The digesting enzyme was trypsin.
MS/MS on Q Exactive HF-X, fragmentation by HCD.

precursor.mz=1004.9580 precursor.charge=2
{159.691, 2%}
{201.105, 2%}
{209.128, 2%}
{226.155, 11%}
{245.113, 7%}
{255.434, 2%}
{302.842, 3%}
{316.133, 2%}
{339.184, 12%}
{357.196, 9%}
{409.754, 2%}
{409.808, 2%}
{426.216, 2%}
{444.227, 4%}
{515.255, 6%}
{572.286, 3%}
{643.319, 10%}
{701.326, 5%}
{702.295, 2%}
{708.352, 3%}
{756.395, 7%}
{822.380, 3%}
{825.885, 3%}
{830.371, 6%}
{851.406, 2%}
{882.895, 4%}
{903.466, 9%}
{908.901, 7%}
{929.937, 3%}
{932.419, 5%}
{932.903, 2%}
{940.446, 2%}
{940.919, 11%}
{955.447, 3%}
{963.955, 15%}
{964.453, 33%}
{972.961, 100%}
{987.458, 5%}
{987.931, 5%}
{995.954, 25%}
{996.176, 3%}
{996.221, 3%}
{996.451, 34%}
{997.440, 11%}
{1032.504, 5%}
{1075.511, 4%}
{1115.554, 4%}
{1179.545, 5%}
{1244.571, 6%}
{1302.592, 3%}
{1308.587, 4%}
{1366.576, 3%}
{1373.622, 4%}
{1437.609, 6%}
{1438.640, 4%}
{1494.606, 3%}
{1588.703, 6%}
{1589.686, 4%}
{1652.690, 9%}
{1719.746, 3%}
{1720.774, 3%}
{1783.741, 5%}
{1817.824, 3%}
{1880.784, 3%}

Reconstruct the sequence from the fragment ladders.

A neutral mass of 2007.901 Da follows from the precursor at m/z 1004.9580 with charge 2+.

We read the y series from the C-terminus, starting from water plus a proton (19.018):
y2 245.113: +226.095 = a mass that would fit E + P
y? 515.255: +270.142 = a mass that would fit N + R
y? 643.319: +128.064 = Q
y? 756.395: +113.076 = L/I
y? 903.466: +147.071 = F
y? 1032.504: +129.038 = E
y? 1179.545: +147.041 = M(+15.99)
y? 1308.587: +129.042 = E
y? 1783.741: +475.154 = a gap of unknown composition
y? 1880.784: +97.043 = P
Spacing between the final y ion and MH+: 128.12 = K

b ions: N-terminus first, starting mass one proton (1.007):
b2 226.155: +225.148 = a mass that would fit K + P
b3 357.196: +131.041 = M
b4 444.227: +87.031 = S
b5 572.286: +128.059 = Q
b6 701.326: +129.040 = E
b7 830.371: +129.045 = E

From these steps alone: KPMSQEEM(ox)EFLQ{270.142}{226.095}. I and L are not distinguished.

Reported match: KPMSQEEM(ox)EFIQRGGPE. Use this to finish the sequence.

270.142: RGG, 270.144 by calculation
226.095: PE, 226.095 by calculation
The peptide's calculated mass is 2007.903 Da.

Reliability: confident
Labelled peaks:
972.961 parent-CH4SO++
996.451 parent-NH3++
995.954 parent-H2O++
339.184 b3-H2O+
940.919 y16++
226.155 b2+
643.319 y6+
1652.690 y14+
357.196 b3+
903.466 y8+
756.395 y7+
245.113 y2+
1437.609 y12+
515.255 y5+
830.371 b7+
701.326 b6+
1783.741 y15+
1032.504 y9+
1179.545 y10+
1308.587 y11+
444.227 b4+
1373.622 y12-CH4SO+
882.895 b15++
572.286 b5+
1366.576 b11+
825.885 b13++
1880.784 y16+
316.133 int PMS
426.216 b4-H2O+
209.128 b2-NH3+